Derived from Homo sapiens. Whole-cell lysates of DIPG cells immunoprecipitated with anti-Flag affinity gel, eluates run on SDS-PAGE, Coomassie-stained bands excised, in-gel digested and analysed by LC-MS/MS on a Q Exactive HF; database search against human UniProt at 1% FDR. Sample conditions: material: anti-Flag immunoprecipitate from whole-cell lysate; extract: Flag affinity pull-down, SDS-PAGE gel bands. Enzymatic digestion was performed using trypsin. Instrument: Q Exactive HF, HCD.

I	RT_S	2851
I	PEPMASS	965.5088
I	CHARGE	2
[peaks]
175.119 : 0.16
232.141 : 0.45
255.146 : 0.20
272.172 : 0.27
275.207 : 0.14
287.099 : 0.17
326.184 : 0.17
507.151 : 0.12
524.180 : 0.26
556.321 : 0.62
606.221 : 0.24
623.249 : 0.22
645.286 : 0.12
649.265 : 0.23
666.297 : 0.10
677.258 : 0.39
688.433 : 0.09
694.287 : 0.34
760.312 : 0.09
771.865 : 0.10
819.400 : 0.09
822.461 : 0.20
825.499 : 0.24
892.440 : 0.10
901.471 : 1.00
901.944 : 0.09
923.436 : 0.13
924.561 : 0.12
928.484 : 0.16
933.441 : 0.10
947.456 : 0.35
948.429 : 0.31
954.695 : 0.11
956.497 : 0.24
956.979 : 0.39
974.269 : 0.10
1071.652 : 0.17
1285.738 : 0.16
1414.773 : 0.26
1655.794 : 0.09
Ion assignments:
956.979: p-NH3²⁺
1414.773: y12
825.499: y7
956.497: p-H2O²⁺
822.461: y14²⁺
287.099: b2
1071.652: y9
1285.738: y11
275.207: y2
645.286: b5
924.561: y8
892.440: b15²⁺
771.865: b13²⁺
1655.794: b14
688.433: y6
819.400: b14-H2O²⁺
760.312: b6
Proposed peptide: (cam)-NDTKEDVFVHQTAIKK
Assignment confidence: 0.70
Other possibilities: n/a
Neutral mass: 1929.003 Da